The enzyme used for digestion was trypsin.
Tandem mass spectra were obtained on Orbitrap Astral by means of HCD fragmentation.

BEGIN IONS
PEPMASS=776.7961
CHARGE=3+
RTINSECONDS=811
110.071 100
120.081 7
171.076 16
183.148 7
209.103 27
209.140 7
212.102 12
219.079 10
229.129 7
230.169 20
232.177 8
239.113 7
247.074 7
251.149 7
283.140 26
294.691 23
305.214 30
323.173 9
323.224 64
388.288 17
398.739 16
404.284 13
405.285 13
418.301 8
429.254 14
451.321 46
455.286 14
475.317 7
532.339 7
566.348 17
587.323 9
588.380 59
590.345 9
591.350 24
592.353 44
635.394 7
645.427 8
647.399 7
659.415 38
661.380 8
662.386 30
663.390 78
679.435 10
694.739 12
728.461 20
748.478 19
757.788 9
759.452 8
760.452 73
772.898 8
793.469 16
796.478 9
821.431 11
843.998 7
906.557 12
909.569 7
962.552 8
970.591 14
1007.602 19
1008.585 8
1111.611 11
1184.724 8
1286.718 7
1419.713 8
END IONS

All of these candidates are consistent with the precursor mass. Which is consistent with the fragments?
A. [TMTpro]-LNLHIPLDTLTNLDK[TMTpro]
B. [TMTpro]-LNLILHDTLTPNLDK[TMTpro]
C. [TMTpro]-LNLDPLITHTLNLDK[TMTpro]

Choose C, [TMTpro]-LNLDPLITHTLNLDK[TMTpro]. The b and y ion matches total 9 for A, 7 for B and 12 for C.

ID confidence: 99%
Matched peaks: 451.321 = y1, 566.348 = y2, 679.435 = y3, 793.469 = y4, 906.557 = y5, 1007.602 = y6, 418.301 = b1, 532.339 = b2, 645.427 = b3, 760.452 = b4, 970.591 = b6, 1184.724 = b8, 759.452 = b11-H2O++, 110.071 = imm H, 305.214 = intact tag